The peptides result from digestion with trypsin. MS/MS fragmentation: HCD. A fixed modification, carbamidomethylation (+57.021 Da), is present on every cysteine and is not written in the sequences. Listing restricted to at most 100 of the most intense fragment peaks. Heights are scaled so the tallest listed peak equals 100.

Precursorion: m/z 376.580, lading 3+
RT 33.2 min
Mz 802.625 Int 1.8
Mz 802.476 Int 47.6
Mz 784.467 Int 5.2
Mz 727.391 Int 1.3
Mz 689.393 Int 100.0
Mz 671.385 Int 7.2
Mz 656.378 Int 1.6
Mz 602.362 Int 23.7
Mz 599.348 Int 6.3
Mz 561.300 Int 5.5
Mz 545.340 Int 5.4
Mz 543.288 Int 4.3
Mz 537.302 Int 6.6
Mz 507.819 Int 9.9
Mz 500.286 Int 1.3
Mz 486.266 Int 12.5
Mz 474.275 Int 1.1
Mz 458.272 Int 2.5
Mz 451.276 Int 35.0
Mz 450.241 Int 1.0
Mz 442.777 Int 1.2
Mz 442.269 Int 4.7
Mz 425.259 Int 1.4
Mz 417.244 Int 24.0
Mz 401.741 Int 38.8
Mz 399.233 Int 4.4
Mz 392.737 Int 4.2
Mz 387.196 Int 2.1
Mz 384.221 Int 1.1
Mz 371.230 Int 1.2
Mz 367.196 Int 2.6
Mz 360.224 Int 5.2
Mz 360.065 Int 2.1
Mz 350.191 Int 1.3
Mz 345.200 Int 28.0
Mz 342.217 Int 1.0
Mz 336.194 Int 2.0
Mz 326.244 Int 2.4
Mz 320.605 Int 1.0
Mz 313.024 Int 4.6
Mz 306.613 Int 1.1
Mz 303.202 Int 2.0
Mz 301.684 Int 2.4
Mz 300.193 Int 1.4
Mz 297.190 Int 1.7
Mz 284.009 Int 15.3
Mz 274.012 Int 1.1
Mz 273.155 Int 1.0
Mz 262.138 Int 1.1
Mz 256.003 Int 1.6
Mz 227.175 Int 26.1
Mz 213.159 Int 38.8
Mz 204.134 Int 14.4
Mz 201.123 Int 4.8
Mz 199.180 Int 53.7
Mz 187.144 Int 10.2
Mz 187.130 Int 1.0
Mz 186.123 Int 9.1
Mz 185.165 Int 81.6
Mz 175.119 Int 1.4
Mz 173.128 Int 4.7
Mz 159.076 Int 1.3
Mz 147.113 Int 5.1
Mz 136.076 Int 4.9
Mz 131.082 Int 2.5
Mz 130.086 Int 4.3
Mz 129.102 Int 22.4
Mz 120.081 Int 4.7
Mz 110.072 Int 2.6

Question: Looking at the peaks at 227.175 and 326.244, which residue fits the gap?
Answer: Taking the difference yields 99.069, in agreement with valine (V), residue mass 99.068.

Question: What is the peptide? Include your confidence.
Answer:
1) ILVLSGKGGVGK	90%

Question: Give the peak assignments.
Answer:
y(1)-H2O	129.102
y(1)-NH3	130.086
y(1)	147.113
internal-LS-CO	173.128
internal-LV-CO	185.165
y(2)-H2O	186.123
a(2)	199.180
internal-LS	201.123
y(2)	204.134
internal-LV	213.159
b(2)	227.175
internal-SGK	273.155
internal-VLS	300.193
y(7)++	301.684
y(3)	303.202
b(3)	326.244
y(8)-H2O++	336.194
y(8)++	345.200
y(4)	360.224
y(9)-H2O++	392.737
y(9)++	401.741
y(5)	417.244
y(10)-H2O++	442.269
y(10)++	451.276
y(11)++	507.819
y(6)	545.340
y(7)	602.362
y(8)-H2O	671.385
y(8)	689.393
y(9)-H2O	784.467
y(9)	802.476

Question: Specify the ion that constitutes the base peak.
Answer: The signal at m/z 689.393 corresponds to y(8), namely the last 8 residues (SGKGGVGK), charge 1+.